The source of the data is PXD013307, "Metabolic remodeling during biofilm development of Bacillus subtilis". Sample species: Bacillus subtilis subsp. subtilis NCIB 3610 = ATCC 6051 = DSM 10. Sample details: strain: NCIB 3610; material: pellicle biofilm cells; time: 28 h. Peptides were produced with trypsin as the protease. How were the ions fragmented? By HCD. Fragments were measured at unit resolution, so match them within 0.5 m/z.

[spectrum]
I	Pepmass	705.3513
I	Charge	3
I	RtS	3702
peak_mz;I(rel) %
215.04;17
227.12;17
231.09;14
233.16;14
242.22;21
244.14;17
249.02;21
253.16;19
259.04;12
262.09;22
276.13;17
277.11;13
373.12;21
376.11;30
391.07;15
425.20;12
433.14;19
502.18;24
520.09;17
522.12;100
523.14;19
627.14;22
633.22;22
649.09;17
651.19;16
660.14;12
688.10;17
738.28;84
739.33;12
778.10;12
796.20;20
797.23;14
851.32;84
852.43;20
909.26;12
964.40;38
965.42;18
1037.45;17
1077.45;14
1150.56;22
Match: EFNEFELQLLLSEPYDK (confidence 99%)
Error: +3.1 ppm
Share of listed intensity explained: 74%
Bond coverage: 12 of 16
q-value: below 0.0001
Protein match: Peptide chain release factor 2 (prfB, P28367)
Assigned peaks: 262.09 (y2); 425.20 (y3); 522.12 (y4); 651.19 (y5); 738.28 (y6); 851.32 (y7); 964.40 (y8); 1077.45 (y9); 660.14 (y11 2+); 391.07 (b3); 520.09 (b4); 796.20 (b6); 909.26 (b7); 1037.45 (b8); 1150.56 (b9); 244.14 (y2-H2O); 633.22 (y5-H2O); 259.04 (b2-H2O); 373.12 (b3-H2O); 502.18 (b4-H2O); 649.09 (b5-H2O); 249.02 (a2); 523.14 (y4 13C); 739.33 (y6 13C); 852.43 (y7 13C); 965.42 (y8 13C)